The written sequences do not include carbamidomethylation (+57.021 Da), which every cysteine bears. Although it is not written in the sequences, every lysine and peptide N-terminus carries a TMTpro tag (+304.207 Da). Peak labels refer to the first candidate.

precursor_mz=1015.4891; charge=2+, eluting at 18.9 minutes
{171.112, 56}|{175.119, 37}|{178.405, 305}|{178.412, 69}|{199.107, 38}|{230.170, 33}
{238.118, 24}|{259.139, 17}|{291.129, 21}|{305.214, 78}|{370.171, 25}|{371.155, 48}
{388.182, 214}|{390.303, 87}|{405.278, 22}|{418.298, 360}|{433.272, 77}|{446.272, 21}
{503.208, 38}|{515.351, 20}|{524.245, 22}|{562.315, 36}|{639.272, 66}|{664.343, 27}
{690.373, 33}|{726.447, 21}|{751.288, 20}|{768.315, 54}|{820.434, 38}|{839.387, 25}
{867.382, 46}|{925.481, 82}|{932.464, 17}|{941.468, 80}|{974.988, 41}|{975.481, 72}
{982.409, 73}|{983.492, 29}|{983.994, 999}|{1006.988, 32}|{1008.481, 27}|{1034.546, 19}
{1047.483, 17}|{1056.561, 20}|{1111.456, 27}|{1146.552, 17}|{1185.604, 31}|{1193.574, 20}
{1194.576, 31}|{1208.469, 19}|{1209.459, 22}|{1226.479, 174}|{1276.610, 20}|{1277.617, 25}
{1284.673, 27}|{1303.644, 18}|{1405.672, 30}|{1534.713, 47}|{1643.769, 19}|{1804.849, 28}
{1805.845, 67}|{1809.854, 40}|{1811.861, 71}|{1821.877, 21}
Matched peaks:
m/z 175.12: y_1
m/z 446.27: y_4
m/z 664.34: y_6
m/z 820.43: y_8
m/z 1193.57: y_11
m/z 433.27: b_1
m/z 562.32: b_2
m/z 690.37: b_3
m/z 259.14: y_2-NH3
m/z 1276.61: y_12-CH4SO
m/z 1047.48: b_6-CH4SO
m/z 1146.55: b_7-CH4SO
m/z 405.28: a_1
m/z 983.49: precursor-CH4SO²⁺
m/z 1006.99: precursor-NH3²⁺
m/z 305.21: cleaved tag
m/z 1277.62: y_12-CH4SO M+1
Top hit: QEQM[Oxidation]CNVGVSMGLTR (prob. 0.90)
Mods: oxidation on M4
Chemical formula: C75[13C]7H141N23[15N]2O28S3
Theoretical neutral mass: 2028.9716 Da
Precursor error: -3.9 ppm
Share of listed intensity explained: 13%
Backbone bonds with an ion: 8 of 14
Measured neutral mass: 2028.964 Da

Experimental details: The sample was taken from Homo sapiens. The digesting enzyme was trypsin. MS/MS on Orbitrap Fusion Lumos, fragmentation by HCD.